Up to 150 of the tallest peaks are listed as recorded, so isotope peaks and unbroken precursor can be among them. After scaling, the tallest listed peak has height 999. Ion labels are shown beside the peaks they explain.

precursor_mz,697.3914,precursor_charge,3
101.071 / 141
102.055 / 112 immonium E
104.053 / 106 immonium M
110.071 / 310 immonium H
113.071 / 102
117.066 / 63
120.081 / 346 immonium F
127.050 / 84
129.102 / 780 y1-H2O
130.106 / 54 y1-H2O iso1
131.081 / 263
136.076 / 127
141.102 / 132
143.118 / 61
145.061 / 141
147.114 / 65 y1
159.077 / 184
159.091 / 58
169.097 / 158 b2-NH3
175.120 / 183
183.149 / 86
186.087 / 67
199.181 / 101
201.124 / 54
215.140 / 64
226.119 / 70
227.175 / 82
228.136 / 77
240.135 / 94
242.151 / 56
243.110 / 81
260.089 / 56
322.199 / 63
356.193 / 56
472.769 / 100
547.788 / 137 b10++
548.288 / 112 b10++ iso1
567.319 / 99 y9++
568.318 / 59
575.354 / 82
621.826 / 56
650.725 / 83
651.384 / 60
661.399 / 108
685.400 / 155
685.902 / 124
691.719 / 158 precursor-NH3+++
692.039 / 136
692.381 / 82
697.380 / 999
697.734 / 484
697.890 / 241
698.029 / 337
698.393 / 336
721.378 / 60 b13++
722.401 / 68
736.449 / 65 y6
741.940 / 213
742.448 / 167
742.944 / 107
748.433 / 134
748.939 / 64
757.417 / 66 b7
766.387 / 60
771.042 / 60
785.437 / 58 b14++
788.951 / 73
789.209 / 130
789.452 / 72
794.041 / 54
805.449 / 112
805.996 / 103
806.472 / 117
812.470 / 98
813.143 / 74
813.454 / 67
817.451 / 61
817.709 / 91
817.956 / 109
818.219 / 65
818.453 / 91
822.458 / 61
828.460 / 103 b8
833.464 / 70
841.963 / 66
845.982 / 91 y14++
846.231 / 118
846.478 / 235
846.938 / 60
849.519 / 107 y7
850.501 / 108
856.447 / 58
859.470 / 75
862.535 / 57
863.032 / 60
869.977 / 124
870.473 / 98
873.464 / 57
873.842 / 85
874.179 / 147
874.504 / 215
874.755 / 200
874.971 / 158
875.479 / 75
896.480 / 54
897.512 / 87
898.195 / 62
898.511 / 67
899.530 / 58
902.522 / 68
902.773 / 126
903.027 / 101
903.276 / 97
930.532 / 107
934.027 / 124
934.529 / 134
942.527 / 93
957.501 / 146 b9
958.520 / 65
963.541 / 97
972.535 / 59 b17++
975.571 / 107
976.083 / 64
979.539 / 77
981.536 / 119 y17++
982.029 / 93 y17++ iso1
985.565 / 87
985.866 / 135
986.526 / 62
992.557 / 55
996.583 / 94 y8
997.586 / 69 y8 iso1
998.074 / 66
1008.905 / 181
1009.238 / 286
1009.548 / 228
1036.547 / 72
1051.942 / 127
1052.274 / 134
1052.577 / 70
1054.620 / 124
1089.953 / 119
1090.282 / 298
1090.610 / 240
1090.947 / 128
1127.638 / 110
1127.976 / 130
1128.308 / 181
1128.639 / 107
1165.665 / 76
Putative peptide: KGDVMLLAEHFLSKFNLK
Posterior probability: 0.99
Modified residues: none | Theoretical neutral mass: 2089.1394 Da | Mass error: +6.2 ppm | Cleavages seen: 11 of 17 | Protein match: Transcriptional regulator, NifA subfamily, Fis Family (Amuc_0366, B2UMZ9) | Taxon: Akkermansia muciniphila | Observed mass: 2089.152 Da | Order not fixed by the main ion series: G2-V4, M5-L7, F15-L17

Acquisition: Sample from Akkermansia muciniphila ATCC BAA-835. Sample conditions: strain: MucT (ATCC BAA-835); material: cells; medium: basal medium; treatment: vehicle control; time: 21 h. The protease used was trypsin. Run on Orbitrap Exploris 480, fragmented with HCD.